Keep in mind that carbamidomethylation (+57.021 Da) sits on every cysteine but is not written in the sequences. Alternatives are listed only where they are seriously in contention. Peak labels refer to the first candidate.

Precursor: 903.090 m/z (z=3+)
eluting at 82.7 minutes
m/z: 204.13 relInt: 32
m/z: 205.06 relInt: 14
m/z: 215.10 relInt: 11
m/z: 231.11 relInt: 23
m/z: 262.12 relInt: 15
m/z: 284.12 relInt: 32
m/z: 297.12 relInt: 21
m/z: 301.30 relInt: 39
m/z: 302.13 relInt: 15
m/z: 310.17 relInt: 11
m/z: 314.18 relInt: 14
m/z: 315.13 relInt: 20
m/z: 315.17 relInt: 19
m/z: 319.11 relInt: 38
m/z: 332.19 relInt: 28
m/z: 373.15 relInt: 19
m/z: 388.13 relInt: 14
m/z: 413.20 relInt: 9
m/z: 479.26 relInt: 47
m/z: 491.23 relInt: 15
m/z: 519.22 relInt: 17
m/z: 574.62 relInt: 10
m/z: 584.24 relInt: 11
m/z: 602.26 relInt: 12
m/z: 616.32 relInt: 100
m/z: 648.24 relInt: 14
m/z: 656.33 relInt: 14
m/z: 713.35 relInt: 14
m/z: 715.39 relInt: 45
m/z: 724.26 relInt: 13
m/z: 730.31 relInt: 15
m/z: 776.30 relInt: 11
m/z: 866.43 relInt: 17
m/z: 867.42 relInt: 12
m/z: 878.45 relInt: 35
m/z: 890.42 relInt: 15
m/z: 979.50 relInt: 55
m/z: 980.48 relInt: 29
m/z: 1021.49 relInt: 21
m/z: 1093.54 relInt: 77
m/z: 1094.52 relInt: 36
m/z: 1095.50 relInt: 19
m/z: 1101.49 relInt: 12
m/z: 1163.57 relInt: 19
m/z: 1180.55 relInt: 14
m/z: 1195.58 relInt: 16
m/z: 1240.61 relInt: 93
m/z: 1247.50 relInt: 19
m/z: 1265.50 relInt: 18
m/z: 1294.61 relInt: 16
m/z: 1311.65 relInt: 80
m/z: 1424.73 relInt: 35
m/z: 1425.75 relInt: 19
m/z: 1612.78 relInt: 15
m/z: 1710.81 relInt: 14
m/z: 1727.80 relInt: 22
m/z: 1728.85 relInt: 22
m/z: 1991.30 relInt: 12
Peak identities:
m/z 616.32: y5
m/z 1240.61: y10
m/z 1311.65: y11
m/z 1093.54: y9
m/z 979.50: y8
m/z 479.26: y4
m/z 715.39: y6
m/z 319.11: b3
m/z 878.45: y7
m/z 1424.73: y12
m/z 204.13: y2
m/z 284.12: int SVD-H2O
m/z 332.19: y3
m/z 1021.49: y19++
m/z 315.17: y3-NH3
m/z 1265.50: b13-H2O
m/z 519.22: b5
m/z 1294.61: y11-NH3
m/z 262.12: int FN
m/z 302.13: int SVD
m/z 491.23: a5
m/z 656.33: y11++
m/z 648.24: b6-H2O
m/z 1710.81: y15-NH3
m/z 388.13: b4-H2O
m/z 205.06: int M(+15.99)G
m/z 314.18: y3-H2O
m/z 602.26: b6-CH4SO
m/z 776.30: b8-H2O
m/z 215.10: int VD
Candidate peptides:
- TGCSLM(+15.99)GASVDSTLAFNTYVHFQGK	99%
PTMs: oxidation on M6
Formula: C117H179N31O39S2
Monoisotopic mass: 2706.2418 Da
Intensity explained: 65%
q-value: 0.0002
Neutral mass: 2706.248 Da
Residues whose order the peaks leave open: T1-C3, S4-L5, G7-T13, G24-K25

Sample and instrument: Taxon: Homo sapiens. The enzyme used for digestion was trypsin. The fragmentation method was HCD.